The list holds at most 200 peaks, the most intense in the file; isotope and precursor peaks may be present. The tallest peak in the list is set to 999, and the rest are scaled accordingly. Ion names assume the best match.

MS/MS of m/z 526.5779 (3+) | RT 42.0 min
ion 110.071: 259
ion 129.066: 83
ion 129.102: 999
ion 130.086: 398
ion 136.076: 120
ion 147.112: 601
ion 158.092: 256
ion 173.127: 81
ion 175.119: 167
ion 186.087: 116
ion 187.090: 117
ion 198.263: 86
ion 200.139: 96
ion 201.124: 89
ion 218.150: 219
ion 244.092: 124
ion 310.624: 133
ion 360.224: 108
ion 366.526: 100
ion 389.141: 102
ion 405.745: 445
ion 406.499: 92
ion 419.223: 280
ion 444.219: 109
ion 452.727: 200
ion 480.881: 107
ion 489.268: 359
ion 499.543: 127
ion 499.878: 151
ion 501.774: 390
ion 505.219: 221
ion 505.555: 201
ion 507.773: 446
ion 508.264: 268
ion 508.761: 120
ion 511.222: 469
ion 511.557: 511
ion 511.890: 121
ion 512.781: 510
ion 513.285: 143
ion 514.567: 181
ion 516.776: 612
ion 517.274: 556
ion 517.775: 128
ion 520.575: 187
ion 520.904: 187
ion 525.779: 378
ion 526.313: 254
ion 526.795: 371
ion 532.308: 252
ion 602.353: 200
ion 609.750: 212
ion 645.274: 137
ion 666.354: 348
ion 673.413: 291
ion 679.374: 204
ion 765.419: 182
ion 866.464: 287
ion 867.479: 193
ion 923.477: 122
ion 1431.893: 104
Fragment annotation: 129.102 = y1-H2O, 147.112 = y1, 130.086 = y1-NH3, 218.150 = y2, 520.575 = prec-H2O^3, 520.904 = prec-H2O^3 M+1, 360.224 = y4, 200.139 = y2-H2O, 201.124 = y2-NH3
Suggested sequence: M(ox)DEGEGAANVIDAAAK
P(correct): 60%
Runners-up: other 40%
Probably mixed in: AGDEFISGQK [z=2] - 129.066 = b2, 244.092 = b3, 419.223 = y4, 532.308 = y5, 679.374 = y6

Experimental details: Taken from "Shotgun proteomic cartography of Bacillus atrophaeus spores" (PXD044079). Origin (species): Bacillus atrophaeus ATCC 9372. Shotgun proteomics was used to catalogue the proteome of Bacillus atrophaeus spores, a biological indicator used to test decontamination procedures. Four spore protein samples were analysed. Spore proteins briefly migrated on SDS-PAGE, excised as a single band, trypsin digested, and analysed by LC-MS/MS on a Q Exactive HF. Experimental condition: strain: ATCC 9372; material: spores; extract: SDS-PAGE single band, trypsin digest. The proteins were cleaved with trypsin. The spectra were recorded on Q Exactive HF.